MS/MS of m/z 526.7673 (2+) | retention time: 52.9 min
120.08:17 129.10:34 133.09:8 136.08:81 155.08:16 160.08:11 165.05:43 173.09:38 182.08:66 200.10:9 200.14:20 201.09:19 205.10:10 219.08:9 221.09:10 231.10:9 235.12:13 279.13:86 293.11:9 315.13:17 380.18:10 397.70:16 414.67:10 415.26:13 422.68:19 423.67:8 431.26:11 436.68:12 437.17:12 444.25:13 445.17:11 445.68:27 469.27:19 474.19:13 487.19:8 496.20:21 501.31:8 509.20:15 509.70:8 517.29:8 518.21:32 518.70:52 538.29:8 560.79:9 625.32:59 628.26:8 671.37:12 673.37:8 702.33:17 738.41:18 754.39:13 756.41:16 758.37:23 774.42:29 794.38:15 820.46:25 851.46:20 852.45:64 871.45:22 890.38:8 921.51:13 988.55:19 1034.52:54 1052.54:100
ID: AENISKDLY (firm)
PTMs: none | Monoisotopic mass: 1051.5186 Da | Bonds covered: 6 of 8 | Organism: Homo sapiens
Peak labels: imm(Y) = 136.08 | a2 = 173.09 | y1 = 182.08 | b2 = 201.09 | b3 = 315.13 | internal ISKD = 444.25 | y4 = 538.29 | y5 = 625.32 | y6 = 738.41 | b7 = 758.37 | y7 = 852.45 | b8 = 871.45

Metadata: Species of origin: Homo sapiens. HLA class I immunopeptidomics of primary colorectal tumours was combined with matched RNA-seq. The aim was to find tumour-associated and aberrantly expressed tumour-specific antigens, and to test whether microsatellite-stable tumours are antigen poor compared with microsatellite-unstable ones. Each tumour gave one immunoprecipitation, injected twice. Experimental condition: material: primary tumor tissue (colon); clinical group: colorectal signet ring cell carcinoma; extract: HLA class I peptides (W6/32 immunoprecipitation). No protease was added before measurement. Note that the instrument was Orbitrap Ascend.